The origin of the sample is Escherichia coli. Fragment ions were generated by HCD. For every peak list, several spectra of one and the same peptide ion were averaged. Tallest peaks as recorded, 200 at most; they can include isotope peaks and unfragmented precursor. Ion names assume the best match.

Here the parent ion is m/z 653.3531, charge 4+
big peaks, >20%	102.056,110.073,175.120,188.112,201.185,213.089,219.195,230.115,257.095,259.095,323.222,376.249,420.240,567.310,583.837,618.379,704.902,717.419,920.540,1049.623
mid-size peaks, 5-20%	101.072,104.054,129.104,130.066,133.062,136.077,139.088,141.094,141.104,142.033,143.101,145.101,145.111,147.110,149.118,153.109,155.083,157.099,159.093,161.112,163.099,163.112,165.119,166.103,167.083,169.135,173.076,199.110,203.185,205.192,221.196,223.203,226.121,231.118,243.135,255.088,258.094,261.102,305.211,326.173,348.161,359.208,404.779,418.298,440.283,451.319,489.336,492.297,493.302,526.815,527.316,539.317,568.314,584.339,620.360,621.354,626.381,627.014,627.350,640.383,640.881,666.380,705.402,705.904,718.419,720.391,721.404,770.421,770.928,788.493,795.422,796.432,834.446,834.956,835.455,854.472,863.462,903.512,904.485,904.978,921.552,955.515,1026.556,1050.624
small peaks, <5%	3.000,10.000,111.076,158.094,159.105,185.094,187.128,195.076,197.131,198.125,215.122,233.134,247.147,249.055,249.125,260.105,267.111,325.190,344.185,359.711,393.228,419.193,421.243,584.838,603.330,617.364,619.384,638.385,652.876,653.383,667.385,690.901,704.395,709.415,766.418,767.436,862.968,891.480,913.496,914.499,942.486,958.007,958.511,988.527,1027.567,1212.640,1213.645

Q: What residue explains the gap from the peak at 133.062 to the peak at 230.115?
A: The observed gap, 97.053, agrees with the residue mass of proline (P), 97.053.

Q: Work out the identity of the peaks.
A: 133.062 y1+ | 230.115 y2+ | 376.249 b1+ | 404.779 b2++ | 526.815 b4++ | 583.837 b5++ | 640.383 b6++ | 704.902 b7++ | 770.421 b8++ | 834.446 b9++ | 862.968 b10++ | 913.496 b11++ | 213.089 y2-NH3+ | 325.190 y3-H2O+ | 326.173 y3-NH3+ | 767.436 y7-H2O+ | 854.472 b10-NH3++ | 904.485 b11-H2O++ | 344.185 int. LET | 101.072 imm Q | 102.056 imm E | 104.054 imm M | 305.211 intact tag | 231.118 y2+ isotope | 527.316 b4++ isotope | 584.339 b5++ isotope | 584.838 b5++ 2nd isotope | 640.881 b6++ isotope | 705.402 b7++ isotope | 705.904 b7++ 2nd isotope | 770.928 b8++ isotope | 834.956 b9++ isotope | 835.455 b9++ 2nd isotope | 863.462 b10++ isotope | 904.978 b11-H2O++ isotope

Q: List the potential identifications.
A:
* [+304.2054]-AK[+304.2054]EDNIEMQGTVLETLPN: almost certain, 99%

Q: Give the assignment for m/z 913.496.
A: m/z 913.496 is due to b11++, that is, the first 11 residues (AKEDNIEMQGT), charge 2+.